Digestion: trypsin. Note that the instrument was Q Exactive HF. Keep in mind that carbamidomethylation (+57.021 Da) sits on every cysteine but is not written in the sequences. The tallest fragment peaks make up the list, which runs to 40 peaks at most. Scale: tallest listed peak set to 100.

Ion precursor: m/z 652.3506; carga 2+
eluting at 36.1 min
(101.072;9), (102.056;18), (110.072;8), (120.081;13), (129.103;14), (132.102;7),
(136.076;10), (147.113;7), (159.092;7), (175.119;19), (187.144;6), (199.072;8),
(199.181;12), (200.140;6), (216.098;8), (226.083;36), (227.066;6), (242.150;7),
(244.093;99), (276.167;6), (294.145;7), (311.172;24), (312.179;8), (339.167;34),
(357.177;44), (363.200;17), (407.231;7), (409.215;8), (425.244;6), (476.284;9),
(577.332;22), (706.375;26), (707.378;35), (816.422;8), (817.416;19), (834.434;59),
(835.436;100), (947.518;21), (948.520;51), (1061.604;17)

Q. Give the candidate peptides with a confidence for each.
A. ENLIQETLSTR [0.99]

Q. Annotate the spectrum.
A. 101.072 is imm Q; 102.056 is a1; 175.119 is y1; 216.098 is a2; 226.083 is b2-H2O; 227.066 is b2-NH3; 242.150 is internal IQ; 244.093 is b2; 276.167 is y2; 339.167 is b3-H2O; 357.177 is b3; 363.200 is y3; 476.284 is y4; 577.332 is y5; 706.375 is y6; 816.422 is y7-H2O; 834.434 is y7; 947.518 is y8